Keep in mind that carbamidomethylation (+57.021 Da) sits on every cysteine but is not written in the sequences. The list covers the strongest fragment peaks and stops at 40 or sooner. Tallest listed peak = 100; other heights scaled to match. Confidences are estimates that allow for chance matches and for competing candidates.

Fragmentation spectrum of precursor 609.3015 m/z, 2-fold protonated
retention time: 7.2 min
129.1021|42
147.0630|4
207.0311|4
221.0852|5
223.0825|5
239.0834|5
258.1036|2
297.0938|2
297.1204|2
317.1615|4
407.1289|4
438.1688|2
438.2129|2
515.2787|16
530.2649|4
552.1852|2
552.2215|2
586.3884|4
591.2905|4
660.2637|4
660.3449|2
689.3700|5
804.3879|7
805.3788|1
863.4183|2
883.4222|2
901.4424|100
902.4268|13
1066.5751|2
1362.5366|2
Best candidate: GMKPDGTLGGER
ID confidence: 90%
Also possible: none
Mods: none
Molecular formula: C49H84N16O18S
Calculated monoisotopic mass: 1216.5870 Da
Error: +1.2 ppm
Share of listed intensity explained: 53%
Bond coverage: 4 of 11
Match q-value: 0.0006
Measured neutral mass: 1216.588 Da
Residues whose order the peaks leave open: G1-M2, G6-R12
Annotated peaks:
317.1615: b3
515.2787: y10^2
689.3700: y7
804.3879: y8
883.4222: y9-H2O
901.4424: y9

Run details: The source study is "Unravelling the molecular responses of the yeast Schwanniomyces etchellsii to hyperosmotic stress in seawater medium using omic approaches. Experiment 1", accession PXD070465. Sample conditions: organism: Schwanniomyces etchellsii; strain: CECT 11406; material: yeast cells. Digested with trypsin. For these measurements the instrument was TripleTOF 6600+.